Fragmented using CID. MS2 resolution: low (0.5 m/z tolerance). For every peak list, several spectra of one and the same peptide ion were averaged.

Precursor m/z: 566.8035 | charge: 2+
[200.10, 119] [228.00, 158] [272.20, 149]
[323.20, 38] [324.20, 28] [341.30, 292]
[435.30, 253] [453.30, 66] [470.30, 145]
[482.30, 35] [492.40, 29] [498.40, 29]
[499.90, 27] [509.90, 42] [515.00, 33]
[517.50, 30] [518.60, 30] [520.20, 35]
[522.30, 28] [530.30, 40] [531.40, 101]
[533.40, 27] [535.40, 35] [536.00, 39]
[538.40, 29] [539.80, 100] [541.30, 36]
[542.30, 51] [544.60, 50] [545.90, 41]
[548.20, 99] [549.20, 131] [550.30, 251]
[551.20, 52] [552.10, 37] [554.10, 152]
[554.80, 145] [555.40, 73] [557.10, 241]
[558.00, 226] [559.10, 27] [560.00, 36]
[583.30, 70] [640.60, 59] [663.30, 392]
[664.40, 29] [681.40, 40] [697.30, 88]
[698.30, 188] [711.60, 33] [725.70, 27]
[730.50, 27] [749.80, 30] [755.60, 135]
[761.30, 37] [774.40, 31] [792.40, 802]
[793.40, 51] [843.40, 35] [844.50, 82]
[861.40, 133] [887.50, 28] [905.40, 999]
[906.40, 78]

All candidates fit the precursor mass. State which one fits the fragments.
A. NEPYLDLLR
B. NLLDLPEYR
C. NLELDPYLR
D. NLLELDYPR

D
The b and y ion matches total 3 for A, 6 for B, 7 for C and 14 for D.

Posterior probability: 0.99
Assigned peaks: 200.10: a2, 228.00: b2, 272.20: y2, 323.20: b3-H2O, 341.30: b3, 435.30: y3, 470.30: b4, 550.30: y4, 551.20: y4 isotope, 583.30: b5, 663.30: y5, 664.40: y5 isotope, 681.40: b6-NH3, 698.30: b6, 774.40: y6-H2O, 792.40: y6, 793.40: y6 isotope, 843.40: b7-H2O, 844.50: b7-NH3, 861.40: b7, 887.50: y7-H2O, 905.40: y7, 906.40: y7 isotope